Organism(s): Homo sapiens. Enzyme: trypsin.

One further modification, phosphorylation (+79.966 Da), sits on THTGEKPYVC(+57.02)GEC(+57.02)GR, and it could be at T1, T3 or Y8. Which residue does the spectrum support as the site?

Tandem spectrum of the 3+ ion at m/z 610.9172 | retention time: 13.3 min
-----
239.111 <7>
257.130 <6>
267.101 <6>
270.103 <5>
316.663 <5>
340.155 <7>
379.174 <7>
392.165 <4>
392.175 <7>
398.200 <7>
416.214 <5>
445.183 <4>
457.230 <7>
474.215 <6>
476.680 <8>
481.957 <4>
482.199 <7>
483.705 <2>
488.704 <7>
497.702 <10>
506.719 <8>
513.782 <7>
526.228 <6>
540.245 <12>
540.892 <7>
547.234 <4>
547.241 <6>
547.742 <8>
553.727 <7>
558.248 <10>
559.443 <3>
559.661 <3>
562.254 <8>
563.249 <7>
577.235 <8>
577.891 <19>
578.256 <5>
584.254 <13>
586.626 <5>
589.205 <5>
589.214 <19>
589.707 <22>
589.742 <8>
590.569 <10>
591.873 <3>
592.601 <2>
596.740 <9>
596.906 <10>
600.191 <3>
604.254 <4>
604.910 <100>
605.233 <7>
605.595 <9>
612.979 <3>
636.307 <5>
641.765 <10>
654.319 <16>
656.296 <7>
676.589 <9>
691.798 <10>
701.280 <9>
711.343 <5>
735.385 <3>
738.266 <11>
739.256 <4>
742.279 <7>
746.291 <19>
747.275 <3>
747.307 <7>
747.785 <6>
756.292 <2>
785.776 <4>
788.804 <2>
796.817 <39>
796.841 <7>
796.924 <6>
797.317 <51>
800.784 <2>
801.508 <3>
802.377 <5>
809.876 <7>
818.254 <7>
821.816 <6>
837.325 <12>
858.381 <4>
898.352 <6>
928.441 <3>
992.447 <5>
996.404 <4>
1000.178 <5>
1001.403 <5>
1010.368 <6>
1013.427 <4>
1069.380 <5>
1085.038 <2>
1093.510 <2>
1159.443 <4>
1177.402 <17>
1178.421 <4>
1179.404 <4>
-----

The ion evidence from y9^2 at 589.214, y12^2 at 746.291 and y9 at 1177.402 matches a modified Y8 and not a modification on T3. A modification at Y8 accounts for y9^2 at 589.214, y12^2 at 746.291 and y13^2 at 796.817, whereas one at T1 does not. Site: Y8. Peptide: THTGEKPY(+79.97)VC(+57.02)GEC(+57.02)GR.

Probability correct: 0.98
Fragment ions:
239.111: b2
340.155: b3
379.174: b4-H2O
392.175: y3
416.214: int. TGEK
488.704: b8-H2O^2
497.702: b8^2
526.228: b5
547.241: b9^2
547.742: b9^2+i
577.235: y14^3
578.256: precursor-H3PO4^3
589.214: y9^2
600.191: int. PY(+79.97)VC(+57.02)
604.910: precursor-H2O^3
605.233: precursor-NH3^3
636.307: b6-H2O
654.319: b6
738.266: y6
746.291: y12^2
796.817: y13^2
797.317: y13^2+i
837.325: y7
1177.402: y9